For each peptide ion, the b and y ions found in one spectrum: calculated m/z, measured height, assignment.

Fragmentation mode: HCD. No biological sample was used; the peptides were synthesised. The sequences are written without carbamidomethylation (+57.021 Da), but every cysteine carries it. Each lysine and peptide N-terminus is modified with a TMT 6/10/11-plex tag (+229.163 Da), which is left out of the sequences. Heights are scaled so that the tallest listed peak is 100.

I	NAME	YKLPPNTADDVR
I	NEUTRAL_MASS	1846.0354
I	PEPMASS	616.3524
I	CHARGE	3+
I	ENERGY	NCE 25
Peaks
    175.12 (4) y_1
    274.19 (64) y_2
    375.75 (2) b_2²⁺
    389.21 (4) y_3
    432.29 (19) b_3²⁺
    480.82 (3) b_4²⁺
    492.74 (7) y_9²⁺
    586.37 (2) b_6²⁺
    636.89 (2) b_7²⁺
    672.41 (1) b_8²⁺
    727.91 (1) y_11²⁺
    729.92 (10) b_9²⁺
    750.49 (1) b_2
    787.43 (100) b_10²⁺
    836.97 (3) b_11²⁺
    863.58 (5) b_3
    887.42 (3) y_8
    984.47 (9) y_9

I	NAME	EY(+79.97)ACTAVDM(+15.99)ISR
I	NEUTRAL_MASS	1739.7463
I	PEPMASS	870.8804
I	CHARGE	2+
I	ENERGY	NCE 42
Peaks
    175.12 (100) y_1
    262.15 (38) y_2
    359.21 (84) b_1
    375.24 (23) y_3
    522.27 (20) y_4
    602.24 (36) b_2
    673.28 (51) b_3
    833.31 (21) b_4
    934.36 (16) b_5
    1005.40 (29) b_6
    1104.46 (18) b_7
    1139.52 (16) y_10
    1219.49 (37) b_8

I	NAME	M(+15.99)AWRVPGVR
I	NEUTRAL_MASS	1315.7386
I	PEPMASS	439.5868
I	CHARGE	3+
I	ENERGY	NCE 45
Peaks
    175.12 (80) y_1
    214.63 (9) y_4²⁺
    274.19 (4) y_2
    331.21 (19) y_3
    342.22 (7) y_6²⁺
    377.21 (8) b_1
    395.72 (3) b_4²⁺
    428.26 (100) y_4
    435.26 (4) y_7²⁺
    448.24 (6) b_2
    470.78 (20) y_8²⁺
    527.33 (33) y_5
    634.32 (1) b_3

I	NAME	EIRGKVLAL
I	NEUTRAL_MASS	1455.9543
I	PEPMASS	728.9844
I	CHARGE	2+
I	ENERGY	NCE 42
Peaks
    132.10 (9) y_1
    203.14 (4) y_2
    359.21 (82) b_1
    415.29 (11) y_4
    472.30 (32) b_2
    493.34 (35) y_7²⁺
    521.84 (33) b_5²⁺
    549.88 (100) y_8²⁺
    571.38 (56) b_6²⁺
    627.92 (68) b_7²⁺
    628.40 (70) b_3
    663.44 (28) b_8²⁺
    685.42 (34) b_4
    772.55 (7) y_5
    829.57 (30) y_6
    985.67 (10) y_7
    1098.76 (17) y_8
    1141.75 (10) b_6

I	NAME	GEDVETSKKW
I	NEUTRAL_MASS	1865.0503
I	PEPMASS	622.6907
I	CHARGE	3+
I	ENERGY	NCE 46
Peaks
    287.19 (9) b_1
    416.23 (17) b_2
    531.26 (100) b_3
    554.35 (3) y_5²⁺
    562.36 (19) y_2
    618.87 (1) y_6²⁺
    630.33 (19) b_4
    652.86 (2) b_8²⁺
    668.41 (2) y_7²⁺
    725.92 (2) y_8²⁺
    759.37 (26) b_5
    860.42 (9) b_6
    947.45 (7) b_7
    1107.69 (2) y_5

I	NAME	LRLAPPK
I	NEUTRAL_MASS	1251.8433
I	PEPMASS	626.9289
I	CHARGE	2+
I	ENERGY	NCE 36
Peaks
    343.25 (19) b_1
    376.28 (53) y_1
    390.77 (6) b_5²⁺
    439.29 (9) b_6²⁺
    455.81 (14) y_6²⁺
    473.33 (20) y_2
    499.36 (42) b_2
    570.38 (100) y_3
    612.44 (14) b_3
    641.42 (37) y_4
    683.48 (41) b_4
    754.50 (21) y_5
    910.60 (4) y_6

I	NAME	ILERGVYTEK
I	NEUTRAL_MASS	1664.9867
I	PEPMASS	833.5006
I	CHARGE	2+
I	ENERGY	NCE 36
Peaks
    343.25 (62) b_1
    376.28 (100) y_1
    456.34 (28) b_2
    505.32 (20) y_2
    541.31 (46) y_7²⁺
    585.38 (26) b_3
    606.37 (17) y_3
    645.87 (7) b_9²⁺
    662.38 (11) y_9²⁺
    741.48 (25) b_4
    769.43 (33) y_4
    798.50 (9) b_5
    868.50 (8) y_5
    925.52 (49) y_6
    1060.64 (8) b_7
    1081.62 (8) y_7
    1161.68 (6) b_8
    1290.73 (33) b_9
    1323.75 (13) y_9

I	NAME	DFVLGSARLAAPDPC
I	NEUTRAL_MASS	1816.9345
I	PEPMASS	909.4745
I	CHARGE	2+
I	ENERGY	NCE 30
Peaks
    179.05 (2) y_1
    276.10 (8) y_2
    345.20 (8) b_1
    488.18 (4) y_4
    492.27 (3) b_2
    538.31 (1) b_8²⁺
    559.22 (1) y_5
    591.33 (5) b_3
    630.37 (2) b_10²⁺
    665.89 (5) b_11²⁺
    704.42 (3) b_4
    771.93 (100) b_13²⁺
    820.45 (4) b_14²⁺
    848.47 (1) b_6
    1114.53 (3) y_11
    1227.61 (3) y_12
    1326.68 (1) y_13
    1330.77 (2) b_11
    1473.75 (1) y_14
    1542.85 (1) b_13

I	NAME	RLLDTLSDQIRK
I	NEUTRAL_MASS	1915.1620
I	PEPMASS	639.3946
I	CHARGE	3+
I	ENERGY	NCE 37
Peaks
    193.64 (1) b_1²⁺
    266.69 (3) y_2²⁺
    323.23 (3) y_3²⁺
    364.24 (16) b_4²⁺
    376.28 (22) y_1
    386.27 (16) b_1
    387.26 (100) y_4²⁺
    414.76 (4) b_5²⁺
    444.78 (5) y_5²⁺
    471.30 (4) b_6²⁺
    488.29 (3) y_6²⁺
    499.36 (2) b_2
    514.82 (3) b_7²⁺
    544.83 (3) y_7²⁺
    572.33 (26) b_8²⁺
    595.36 (76) y_8²⁺
    612.44 (3) b_3
    636.36 (9) b_9²⁺
    652.87 (4) y_9²⁺
    692.90 (3) b_10²⁺
    709.41 (8) y_10²⁺
    727.47 (40) b_4
    765.96 (16) y_11²⁺
    770.95 (6) b_11²⁺
    773.52 (2) y_4
    828.51 (2) b_5
    1143.66 (23) b_8
    1189.71 (1) y_8
    1271.72 (2) b_9